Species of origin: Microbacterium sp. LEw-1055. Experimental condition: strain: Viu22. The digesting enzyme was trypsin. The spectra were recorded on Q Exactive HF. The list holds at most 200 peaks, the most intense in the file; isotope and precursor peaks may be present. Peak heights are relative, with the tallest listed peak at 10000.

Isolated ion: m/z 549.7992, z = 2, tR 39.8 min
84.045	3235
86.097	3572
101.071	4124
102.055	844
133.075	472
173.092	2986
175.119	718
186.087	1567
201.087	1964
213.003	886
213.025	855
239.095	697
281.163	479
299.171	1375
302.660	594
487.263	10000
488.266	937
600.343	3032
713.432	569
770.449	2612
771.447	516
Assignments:
175.119: y1+
487.263: y5+
600.343: y6+
713.432: y7+
770.449: y8+
201.087: b2+
173.092: a2+
186.087: int(QG)
299.171: int(QGL)
84.045: imm(E-H2O)
86.097: imm(L/I)
101.071: imm(Q)
102.055: imm(E)
488.266: y5+ isotope
771.447: y8+ isotope
Proposed sequence: AEQGLIPAGSR (confidence 0.99)
Elemental formula: C46H79N15O16 | Monoisotopic mass: 1097.5829 Da | Precursor mass error: +0.8 ppm | Intensity explained: 91% | Backbone bonds with an ion: 6 of 10 | Measured neutral mass: 1097.584 Da | Order not fixed by the main ion series: A1-E2, P7-S10